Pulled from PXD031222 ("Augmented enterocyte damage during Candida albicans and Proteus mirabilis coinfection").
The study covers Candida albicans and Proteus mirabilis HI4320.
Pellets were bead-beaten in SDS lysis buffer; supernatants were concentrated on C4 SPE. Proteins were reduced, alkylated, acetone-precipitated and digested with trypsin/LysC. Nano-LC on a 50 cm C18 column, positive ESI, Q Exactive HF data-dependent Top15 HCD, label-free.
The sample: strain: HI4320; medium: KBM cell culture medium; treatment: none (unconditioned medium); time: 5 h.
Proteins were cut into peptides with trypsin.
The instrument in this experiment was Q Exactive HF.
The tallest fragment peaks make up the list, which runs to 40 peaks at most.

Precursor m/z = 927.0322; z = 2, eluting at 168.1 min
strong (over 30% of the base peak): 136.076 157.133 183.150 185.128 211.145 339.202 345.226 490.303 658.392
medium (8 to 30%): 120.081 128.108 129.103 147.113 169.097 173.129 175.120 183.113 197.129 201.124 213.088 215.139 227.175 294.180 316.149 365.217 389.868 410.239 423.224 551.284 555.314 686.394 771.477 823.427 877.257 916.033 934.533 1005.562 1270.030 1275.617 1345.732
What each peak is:
120.081  immonium F
129.103  y1-H2O
136.076  immonium Y
147.113  y1
157.133  a2
169.097  internal PA
183.150  internal IP-CO
185.128  b2
197.129  internal PV
211.145  internal IP
213.088  internal PD
227.175  internal II
294.180  y2
339.202  internal PLQ
365.217  internal PAPV
410.239  internal PLQA
423.224  internal IPDP
490.303  y4
551.284  internal PDPLQ
658.392  y6
771.477  y7
934.533  y8
1005.562  y9
1345.732  b13-H2O
Suggested sequence: AIIPDPLQAYLPAPVFK
Est. probability: 99%
Modified residues: none
Molecular formula: C91H141N19O22
Share of listed intensity explained: 71%
Bonds covered: 8 of 16
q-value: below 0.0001
Species: Proteus mirabilis
Neutral mass: 1852.050 Da